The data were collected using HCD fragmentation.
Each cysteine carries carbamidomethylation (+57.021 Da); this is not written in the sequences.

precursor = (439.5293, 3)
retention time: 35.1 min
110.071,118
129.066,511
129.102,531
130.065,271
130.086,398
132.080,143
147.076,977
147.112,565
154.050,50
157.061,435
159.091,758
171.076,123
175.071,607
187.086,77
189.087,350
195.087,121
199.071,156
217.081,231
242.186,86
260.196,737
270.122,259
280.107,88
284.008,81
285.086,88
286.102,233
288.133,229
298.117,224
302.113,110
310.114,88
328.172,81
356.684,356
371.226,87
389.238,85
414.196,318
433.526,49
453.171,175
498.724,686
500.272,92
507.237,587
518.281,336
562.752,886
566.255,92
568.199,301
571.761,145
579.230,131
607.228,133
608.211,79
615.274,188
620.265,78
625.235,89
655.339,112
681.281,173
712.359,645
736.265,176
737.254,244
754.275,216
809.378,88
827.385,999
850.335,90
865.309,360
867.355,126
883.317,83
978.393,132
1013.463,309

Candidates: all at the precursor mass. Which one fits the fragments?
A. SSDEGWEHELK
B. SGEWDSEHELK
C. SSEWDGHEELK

Candidate C: SSEWDGHEELK.

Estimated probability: 99%
Annotation:
- y1, 147.112
- y2, 260.196
- y3, 389.238
- y4, 518.281
- y5, 655.339
- y5^2, 328.172
- y6, 712.359
- y6^2, 356.684
- y7, 827.385
- y7^2, 414.196
- y8, 1013.463
- y8^2, 507.237
- y9^2, 571.761
- y10^2, 615.274
- b2, 175.071
- y1-18, 129.102
- y1-17, 130.086
- y2-18, 242.186
- y3-18, 371.226
- y4-18, 500.272
- y7-18, 809.378
- y8-17^2, 498.724
- y9-18^2, 562.752
- b2-18, 157.061
- b3-18, 286.102
- a2, 147.076
- p-18^3, 433.526
- internal SE-28, 189.087
- internal GH, 195.087
- internal SE-18, 199.071
- internal SE, 217.081
- internal WD, 302.113
- internal DGH, 310.114
- internal GHEE, 453.171
- immonium H, 110.071
- immonium W, 159.091